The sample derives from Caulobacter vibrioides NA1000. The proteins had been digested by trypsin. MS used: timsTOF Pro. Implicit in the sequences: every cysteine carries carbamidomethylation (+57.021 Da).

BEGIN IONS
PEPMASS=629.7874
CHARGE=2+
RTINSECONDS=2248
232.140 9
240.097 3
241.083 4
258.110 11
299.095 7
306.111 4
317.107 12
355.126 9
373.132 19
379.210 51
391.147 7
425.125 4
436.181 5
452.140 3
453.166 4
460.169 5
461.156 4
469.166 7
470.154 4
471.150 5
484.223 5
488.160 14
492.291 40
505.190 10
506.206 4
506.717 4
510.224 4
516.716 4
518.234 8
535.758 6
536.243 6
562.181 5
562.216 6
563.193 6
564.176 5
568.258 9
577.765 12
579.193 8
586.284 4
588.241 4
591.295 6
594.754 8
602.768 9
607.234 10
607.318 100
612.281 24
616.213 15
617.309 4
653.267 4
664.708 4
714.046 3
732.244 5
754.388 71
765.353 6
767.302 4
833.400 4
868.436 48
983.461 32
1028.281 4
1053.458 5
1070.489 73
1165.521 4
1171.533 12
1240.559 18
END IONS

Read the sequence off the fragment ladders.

A neutral mass of 1257.560 Da follows from the precursor at m/z 629.7874 with charge 2+.

y ions, from the C-terminus, starting at water plus a proton (19.018):
y2 232.140: +213.122 = possibly G + R, or N + V (order not shown)
y3 379.210: +147.070 = F
y4 492.291: +113.081 = L/I
y5 607.318: +115.027 = D
y6 754.388: +147.070 = F
y7 868.436: +114.048 = N
y8 983.461: +115.025 = D
y9 1070.489: +87.028 = S
y10 1171.533: +101.044 = T
Remainder from the last y ion to MH+: 87.03 = S

b ladder, starting at 1.007 for a proton, read from the N-terminus:
b 391.147: +390.140 = a gap of unknown composition
b 505.190: +114.043 = N

Partial sequence: STSDNFDLF<213.122>. L stands for leucine or isoleucine, which have the same mass.

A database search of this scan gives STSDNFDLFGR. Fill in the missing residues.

Gap 213.122 -> GR (213.123)
Whole peptide: calculated 1257.563 Da, measured 1257.560.

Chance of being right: 99%
Identified fragments: 232.140 -> y2, 379.210 -> y3, 492.291 -> y4, 607.318 -> y5, 754.388 -> y6, 868.436 -> y7, 983.461 -> y8, 1070.489 -> y9, 535.758 -> y9++, 1171.533 -> y10, 586.284 -> y10++, 391.147 -> b4, 505.190 -> b5, 1053.458 -> y9-NH3, 577.765 -> y10-NH3++, 258.110 -> b3-H2O, 373.132 -> b4-H2O, 488.160 -> b5-NH3, 317.107 -> int SDN